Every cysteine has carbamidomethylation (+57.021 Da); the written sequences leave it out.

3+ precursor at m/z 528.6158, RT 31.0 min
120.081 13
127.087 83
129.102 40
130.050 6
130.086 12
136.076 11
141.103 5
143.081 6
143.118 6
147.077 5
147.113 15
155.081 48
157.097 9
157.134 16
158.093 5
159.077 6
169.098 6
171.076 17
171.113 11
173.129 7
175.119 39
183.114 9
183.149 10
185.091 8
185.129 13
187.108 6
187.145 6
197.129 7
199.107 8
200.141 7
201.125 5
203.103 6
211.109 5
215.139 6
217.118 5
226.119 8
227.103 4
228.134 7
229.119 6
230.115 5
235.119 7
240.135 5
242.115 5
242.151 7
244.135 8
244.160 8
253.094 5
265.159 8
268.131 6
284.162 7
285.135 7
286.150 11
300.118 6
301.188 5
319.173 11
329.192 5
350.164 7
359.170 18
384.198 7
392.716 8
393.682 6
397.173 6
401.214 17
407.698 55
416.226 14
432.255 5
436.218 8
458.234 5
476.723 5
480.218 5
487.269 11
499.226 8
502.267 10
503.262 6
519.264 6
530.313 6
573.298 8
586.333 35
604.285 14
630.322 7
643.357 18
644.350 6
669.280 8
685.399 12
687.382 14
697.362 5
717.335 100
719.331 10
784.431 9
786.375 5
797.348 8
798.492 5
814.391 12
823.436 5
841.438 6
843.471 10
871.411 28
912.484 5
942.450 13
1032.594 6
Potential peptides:
* SPETHPHIVVGTPGR [90%]
Mods: none | Formula: C69H110N22O21 | Calculated monoisotopic mass: 1582.8216 Da | Backbone bonds with an ion: 8 of 14 | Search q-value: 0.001 | Observed mass: 1582.826 Da
Marked peaks:
175.119: y1
329.192: y3
487.269: y5
244.135: y5^2
586.333: y6
685.399: y7
798.492: y8
1032.594: y10
185.091: b2
393.682: b7^2
158.093: y1-NH3
397.173: b4-H2O
157.097: a2

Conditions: The specimen is from Sporothrix sp. Proteins were subjected to digestion with trypsin. The peptide ions were fragmented by HCD; the mass spectrometer was Orbitrap Exploris 480.